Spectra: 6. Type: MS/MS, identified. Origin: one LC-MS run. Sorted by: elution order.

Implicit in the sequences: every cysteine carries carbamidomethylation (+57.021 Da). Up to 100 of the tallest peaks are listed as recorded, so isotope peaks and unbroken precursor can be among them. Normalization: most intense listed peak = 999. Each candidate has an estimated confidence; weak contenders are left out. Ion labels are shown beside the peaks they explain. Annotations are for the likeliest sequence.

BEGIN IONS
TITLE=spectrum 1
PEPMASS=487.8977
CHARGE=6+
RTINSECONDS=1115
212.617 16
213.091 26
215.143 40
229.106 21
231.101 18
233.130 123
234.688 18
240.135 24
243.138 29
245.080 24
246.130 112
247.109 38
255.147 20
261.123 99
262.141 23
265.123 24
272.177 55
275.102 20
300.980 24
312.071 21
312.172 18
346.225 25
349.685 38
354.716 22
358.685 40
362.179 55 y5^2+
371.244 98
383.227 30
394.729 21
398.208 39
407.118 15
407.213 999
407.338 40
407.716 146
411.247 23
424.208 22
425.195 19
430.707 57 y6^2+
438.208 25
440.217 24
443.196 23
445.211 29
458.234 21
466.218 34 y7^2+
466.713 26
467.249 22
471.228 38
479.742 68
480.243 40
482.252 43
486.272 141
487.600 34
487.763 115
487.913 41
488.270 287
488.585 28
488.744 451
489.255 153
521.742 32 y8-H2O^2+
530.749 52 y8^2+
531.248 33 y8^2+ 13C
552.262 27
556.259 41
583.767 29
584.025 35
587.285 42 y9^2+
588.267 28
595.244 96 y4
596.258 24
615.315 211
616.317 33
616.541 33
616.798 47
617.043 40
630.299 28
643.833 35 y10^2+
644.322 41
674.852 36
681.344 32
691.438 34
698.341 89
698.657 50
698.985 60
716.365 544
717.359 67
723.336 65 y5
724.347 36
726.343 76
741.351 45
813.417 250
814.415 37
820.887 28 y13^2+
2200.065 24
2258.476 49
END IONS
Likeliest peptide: DACIIEKGEEHCGHLIEAHKECMR
Confidence: very likely, 90%
Theoretical neutral mass: 2921.3041 Da; Error: +13.1 ppm; Protein match: Cytochrome c oxidase copper chaperone (COX17, Q14061); Protein positions: 34-57; Protein's organism: Homo sapiens; Measured neutral mass: 2921.343 Da

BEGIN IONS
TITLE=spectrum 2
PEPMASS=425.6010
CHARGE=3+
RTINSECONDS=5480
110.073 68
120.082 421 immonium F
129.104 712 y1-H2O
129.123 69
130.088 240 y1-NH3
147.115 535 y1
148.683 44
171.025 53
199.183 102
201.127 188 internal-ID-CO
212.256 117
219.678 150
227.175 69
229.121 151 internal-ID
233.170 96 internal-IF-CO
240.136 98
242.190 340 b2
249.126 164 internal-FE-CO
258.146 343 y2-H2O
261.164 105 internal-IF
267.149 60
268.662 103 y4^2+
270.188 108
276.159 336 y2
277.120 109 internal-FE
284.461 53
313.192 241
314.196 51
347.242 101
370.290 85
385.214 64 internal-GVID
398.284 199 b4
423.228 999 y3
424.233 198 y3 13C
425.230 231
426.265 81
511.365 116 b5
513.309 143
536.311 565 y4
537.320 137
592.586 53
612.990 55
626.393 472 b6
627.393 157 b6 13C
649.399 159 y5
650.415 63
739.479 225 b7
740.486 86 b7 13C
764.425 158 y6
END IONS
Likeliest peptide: LKGVIDLIFEK
Confidence: near certain, 99%
Theoretical neutral mass: 1273.7646 Da; Error: +13.0 ppm; Protein match: Eukaryotic translation initiation factor 4 gamma 1 (EIF4G1, Q04637); Protein positions: 794-804; Protein's organism: Homo sapiens; Measured neutral mass: 1273.781 Da

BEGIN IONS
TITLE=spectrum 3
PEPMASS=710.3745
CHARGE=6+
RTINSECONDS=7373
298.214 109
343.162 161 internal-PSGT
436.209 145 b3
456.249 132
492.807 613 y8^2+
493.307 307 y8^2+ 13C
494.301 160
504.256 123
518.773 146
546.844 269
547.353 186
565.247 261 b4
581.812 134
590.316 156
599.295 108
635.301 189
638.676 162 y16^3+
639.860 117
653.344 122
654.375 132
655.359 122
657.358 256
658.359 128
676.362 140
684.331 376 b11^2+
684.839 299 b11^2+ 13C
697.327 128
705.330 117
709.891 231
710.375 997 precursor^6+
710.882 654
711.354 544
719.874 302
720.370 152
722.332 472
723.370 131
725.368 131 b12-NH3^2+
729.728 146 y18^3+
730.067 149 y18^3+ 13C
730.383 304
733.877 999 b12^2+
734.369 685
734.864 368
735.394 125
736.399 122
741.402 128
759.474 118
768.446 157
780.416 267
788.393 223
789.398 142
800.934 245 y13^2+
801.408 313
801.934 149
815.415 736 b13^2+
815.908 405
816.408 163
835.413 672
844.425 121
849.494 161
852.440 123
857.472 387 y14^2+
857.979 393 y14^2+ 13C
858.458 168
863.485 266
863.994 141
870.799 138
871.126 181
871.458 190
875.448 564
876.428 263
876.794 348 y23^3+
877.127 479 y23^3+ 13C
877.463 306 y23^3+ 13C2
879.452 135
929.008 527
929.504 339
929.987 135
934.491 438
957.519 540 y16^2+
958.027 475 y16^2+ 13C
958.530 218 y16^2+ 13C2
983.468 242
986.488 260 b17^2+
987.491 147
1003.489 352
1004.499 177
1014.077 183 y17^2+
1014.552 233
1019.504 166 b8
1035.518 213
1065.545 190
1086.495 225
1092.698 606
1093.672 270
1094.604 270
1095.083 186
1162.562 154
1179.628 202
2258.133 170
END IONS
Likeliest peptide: CKFEPPLFHPNVYPSGTVCLSILEEDKDWRPAITIK
Confidence: very likely, 90%
Theoretical neutral mass: 4256.1439 Da; Error: +14.0 ppm; Protein match: SUMO-conjugating enzyme UBC9 (UBE2I, P63279); Protein positions: 75-110; Protein's organism: Homo sapiens; Measured neutral mass: 4256.203 Da

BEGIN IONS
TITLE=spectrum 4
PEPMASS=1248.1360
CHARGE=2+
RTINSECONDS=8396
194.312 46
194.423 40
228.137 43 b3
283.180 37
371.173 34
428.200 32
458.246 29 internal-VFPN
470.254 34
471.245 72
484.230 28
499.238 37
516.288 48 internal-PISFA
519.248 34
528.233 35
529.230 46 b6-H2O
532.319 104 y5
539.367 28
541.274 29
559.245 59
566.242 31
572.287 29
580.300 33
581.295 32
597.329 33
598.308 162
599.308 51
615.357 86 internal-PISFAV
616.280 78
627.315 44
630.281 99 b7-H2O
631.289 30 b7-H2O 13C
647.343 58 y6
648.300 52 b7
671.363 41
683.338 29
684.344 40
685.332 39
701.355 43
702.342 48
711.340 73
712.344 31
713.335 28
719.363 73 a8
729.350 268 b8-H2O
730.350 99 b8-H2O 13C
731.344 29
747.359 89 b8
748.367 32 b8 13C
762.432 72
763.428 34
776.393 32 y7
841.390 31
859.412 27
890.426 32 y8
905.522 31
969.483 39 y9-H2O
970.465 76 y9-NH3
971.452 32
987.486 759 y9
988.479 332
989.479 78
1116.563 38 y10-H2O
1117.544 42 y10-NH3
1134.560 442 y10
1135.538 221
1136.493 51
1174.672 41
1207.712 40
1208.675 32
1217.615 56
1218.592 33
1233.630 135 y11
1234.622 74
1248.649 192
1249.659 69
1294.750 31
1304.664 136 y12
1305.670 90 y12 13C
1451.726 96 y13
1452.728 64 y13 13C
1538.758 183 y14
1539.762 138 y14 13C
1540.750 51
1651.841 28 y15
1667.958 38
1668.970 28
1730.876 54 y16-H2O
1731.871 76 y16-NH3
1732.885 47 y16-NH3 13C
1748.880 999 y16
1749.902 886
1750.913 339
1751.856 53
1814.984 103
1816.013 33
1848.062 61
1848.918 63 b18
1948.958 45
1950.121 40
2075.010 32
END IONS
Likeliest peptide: GIGMGMTVPISFAVFPNEDGSLQK
Confidence: near certain, 99%
Theoretical neutral mass: 2494.2236 Da; Error: +13.6 ppm; Protein match: Heme-binding protein 1 (HEBP1, Q9NRV9); Protein positions: 73-96; Protein's organism: Homo sapiens; Measured neutral mass: 2494.257 Da

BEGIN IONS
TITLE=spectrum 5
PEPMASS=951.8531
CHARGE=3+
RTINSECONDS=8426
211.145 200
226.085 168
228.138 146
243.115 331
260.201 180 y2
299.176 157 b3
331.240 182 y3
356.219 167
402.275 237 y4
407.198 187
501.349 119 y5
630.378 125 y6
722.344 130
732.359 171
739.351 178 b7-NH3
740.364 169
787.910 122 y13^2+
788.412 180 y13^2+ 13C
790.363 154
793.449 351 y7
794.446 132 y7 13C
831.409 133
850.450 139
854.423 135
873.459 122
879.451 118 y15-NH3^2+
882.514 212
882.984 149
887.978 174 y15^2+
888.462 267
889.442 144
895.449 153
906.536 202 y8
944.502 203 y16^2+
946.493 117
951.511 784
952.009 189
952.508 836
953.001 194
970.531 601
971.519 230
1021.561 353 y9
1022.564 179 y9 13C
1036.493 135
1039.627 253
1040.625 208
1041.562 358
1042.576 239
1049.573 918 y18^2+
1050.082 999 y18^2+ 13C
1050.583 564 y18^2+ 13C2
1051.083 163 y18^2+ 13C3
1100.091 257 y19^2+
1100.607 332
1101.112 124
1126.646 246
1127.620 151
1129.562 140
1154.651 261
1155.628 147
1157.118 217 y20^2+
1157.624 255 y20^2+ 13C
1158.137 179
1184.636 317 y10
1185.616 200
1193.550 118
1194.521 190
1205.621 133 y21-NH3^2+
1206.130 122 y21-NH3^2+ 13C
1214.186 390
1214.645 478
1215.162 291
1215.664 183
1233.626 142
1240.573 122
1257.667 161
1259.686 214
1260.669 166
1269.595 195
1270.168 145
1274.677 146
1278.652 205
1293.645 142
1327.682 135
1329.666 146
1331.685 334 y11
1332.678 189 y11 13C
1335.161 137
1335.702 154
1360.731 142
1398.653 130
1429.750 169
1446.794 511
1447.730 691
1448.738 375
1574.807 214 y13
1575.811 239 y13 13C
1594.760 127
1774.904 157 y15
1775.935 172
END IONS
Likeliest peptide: ALNQNNTPLLSLKDFYDIYEVAALK
Confidence: near certain, 99%
Theoretical neutral mass: 2852.4960 Da; Error: +14.5 ppm; Protein match: Two pore channel protein 1 (TPCN1, Q9ULQ1); Protein positions: 385-409; Protein's organism: Homo sapiens; Measured neutral mass: 2852.537 Da

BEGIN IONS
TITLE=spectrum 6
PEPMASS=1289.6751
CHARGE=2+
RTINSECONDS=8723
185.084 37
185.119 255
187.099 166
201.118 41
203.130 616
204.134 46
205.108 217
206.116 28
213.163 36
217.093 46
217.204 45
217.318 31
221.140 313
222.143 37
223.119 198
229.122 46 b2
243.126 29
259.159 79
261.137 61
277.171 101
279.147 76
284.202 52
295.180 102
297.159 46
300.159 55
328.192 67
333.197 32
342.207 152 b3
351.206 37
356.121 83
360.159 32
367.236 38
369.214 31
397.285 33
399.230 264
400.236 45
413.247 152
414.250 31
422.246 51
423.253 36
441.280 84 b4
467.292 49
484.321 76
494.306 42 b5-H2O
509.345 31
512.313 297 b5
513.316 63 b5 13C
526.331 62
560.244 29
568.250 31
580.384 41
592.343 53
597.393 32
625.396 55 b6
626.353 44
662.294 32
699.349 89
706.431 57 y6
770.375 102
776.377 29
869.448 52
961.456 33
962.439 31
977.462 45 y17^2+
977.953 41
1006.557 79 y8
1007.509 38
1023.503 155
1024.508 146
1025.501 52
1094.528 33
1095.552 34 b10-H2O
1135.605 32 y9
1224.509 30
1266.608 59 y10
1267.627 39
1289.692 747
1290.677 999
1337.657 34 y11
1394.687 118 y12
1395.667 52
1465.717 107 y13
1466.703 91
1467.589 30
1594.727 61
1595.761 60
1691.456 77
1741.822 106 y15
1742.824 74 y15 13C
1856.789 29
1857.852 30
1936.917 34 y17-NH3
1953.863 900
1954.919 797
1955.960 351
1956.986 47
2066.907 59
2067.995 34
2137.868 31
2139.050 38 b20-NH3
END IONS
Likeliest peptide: LDLVAIPDFEAGAMENWGLLTFR
Confidence: near certain, 99%
Theoretical neutral mass: 2577.2937 Da; Error: +16.2 ppm; Protein match: Leucyl-cystinyl aminopeptidase (LNPEP, Q9UIQ6); Protein positions: 417-439; Protein's organism: Homo sapiens; Measured neutral mass: 2577.336 Da

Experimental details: The specimen is from Homo sapiens. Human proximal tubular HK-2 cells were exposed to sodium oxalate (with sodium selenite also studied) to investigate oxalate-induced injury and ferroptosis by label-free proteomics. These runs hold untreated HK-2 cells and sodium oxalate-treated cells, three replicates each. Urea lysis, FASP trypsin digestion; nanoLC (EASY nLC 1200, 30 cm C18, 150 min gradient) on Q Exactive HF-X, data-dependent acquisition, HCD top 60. Recorded for this sample: strain: HK-2; material: cells. The sample was digested using trypsin. Fragment ions were generated by HCD.